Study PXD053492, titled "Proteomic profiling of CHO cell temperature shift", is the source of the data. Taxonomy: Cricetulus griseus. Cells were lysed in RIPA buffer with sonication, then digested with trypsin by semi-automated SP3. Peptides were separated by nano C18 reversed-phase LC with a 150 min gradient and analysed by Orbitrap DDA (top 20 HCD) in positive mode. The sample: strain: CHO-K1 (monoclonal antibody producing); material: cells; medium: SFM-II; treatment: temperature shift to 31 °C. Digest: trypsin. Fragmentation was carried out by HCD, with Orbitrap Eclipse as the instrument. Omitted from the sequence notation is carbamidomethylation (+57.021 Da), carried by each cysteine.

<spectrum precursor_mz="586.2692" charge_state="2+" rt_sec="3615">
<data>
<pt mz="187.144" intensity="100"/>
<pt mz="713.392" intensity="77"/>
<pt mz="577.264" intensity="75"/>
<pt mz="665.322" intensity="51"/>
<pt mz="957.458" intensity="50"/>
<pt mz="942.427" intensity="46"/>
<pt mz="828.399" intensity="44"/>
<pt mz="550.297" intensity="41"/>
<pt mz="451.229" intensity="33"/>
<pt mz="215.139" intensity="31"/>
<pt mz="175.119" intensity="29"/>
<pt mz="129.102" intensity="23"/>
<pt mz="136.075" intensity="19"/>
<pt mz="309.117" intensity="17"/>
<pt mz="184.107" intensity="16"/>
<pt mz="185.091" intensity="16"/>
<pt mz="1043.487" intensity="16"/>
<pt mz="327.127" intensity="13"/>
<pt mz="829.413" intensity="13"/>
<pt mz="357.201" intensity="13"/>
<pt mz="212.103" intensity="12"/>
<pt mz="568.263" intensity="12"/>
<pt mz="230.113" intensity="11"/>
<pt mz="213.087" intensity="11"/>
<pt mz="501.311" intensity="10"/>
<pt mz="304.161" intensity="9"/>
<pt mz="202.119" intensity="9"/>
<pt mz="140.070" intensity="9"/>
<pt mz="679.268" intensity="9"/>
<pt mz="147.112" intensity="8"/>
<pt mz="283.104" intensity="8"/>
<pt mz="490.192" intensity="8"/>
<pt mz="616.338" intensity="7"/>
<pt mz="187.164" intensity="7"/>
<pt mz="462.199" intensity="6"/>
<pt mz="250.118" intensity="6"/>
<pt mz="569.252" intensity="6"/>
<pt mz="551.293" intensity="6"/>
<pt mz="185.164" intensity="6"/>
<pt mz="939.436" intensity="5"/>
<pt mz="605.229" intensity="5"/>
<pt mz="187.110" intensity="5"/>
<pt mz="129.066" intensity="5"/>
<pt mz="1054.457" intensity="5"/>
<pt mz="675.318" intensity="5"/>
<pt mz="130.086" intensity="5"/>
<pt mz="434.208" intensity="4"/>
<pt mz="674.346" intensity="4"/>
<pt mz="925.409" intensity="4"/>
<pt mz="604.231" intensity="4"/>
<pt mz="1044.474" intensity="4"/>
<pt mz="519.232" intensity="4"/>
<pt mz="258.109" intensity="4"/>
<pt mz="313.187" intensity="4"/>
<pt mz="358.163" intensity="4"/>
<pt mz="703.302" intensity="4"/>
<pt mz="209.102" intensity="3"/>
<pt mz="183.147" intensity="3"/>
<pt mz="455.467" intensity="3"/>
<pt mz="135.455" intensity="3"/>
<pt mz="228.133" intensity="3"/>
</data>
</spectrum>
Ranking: {"QTNYDVFER": "99%"}
Modifications: none
Formula: C51H74N14O18
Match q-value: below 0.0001
Source protein: Small ribosomal subunit protein uS15m (Mrps15, A0A9J7GMX5)
Protein's organism: Cricetulus griseus
Measured neutral mass: 1170.524 Da
Residues whose order the peaks leave open: Q1-T2, N3-Y4
Peaks accounted for: 136.075 = imm Y, 175.119 = y1, 202.119 = a2, 212.103 = b2-H2O, 213.087 = b2-NH3, 230.113 = b2, 304.161 = y2, 327.127 = b3-NH3, 451.229 = y3, 490.192 = b4-NH3, 550.297 = y4, 577.264 = prec-H2O²⁺, 604.231 = b5-H2O, 665.322 = y5, 703.302 = b6-H2O, 925.409 = y7-NH3, 942.427 = y7
Another precursor seems to contribute: TLEDPDLNVR, charge 2, m/z 586.30; its peaks: 215.139 = b2, 501.311 = y4, 616.338 = y5, 713.392 = y6, 957.458 = y8